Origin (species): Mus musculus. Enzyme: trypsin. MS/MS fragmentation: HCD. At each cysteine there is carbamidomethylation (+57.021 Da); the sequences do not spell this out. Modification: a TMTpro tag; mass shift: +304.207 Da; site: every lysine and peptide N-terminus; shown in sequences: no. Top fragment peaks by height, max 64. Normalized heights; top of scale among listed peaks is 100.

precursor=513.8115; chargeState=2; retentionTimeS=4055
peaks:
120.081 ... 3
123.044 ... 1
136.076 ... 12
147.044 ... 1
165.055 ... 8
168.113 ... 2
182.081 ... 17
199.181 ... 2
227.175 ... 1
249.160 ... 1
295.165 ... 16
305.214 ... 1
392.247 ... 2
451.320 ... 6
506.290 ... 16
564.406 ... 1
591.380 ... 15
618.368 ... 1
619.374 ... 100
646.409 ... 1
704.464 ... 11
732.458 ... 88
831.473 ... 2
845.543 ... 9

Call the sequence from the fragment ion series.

Taking the precursor at m/z 513.8115 with its charge of 2+, we get a neutral mass of 1025.608 Da.

b series (read from the N-terminus; start 1.007, a proton):
b1 392.247: +391.240 = S with the terminal +304.21
b ion 506.290: +114.043 = perhaps N, or G + G
b ion 619.374: +113.084 = L/I
b ion 732.458: +113.084 = L/I
b ion 845.543: +113.085 = L/I
Delta mass, final b ion to full peptide (MH+ minus water): 163.06 = Y

What the steps support is S[114.043 Da]LLLY; they leave the rest open. Leu and Ile weigh the same, so both are written L.

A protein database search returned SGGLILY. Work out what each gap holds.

GG accounts for the 114.043 gap (calc. 114.043).
Calculated mass 1025.608 Da; observed 1025.608 Da.

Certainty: 98%
Matched peaks:
| m/z | ion |
|---|---|
| 136.076 | Y immonium |
| 182.081 | y1 |
| 199.181 | int. LI-CO |
| 227.175 | int. LI |
| 295.165 | y2 |
| 305.214 | intact tag |
| 392.247 | b1 |
| 506.290 | b3 |
| 591.380 | a4 |
| 619.374 | b4 |
| 704.464 | a5 |
| 732.458 | b5 |
| 845.543 | b6 |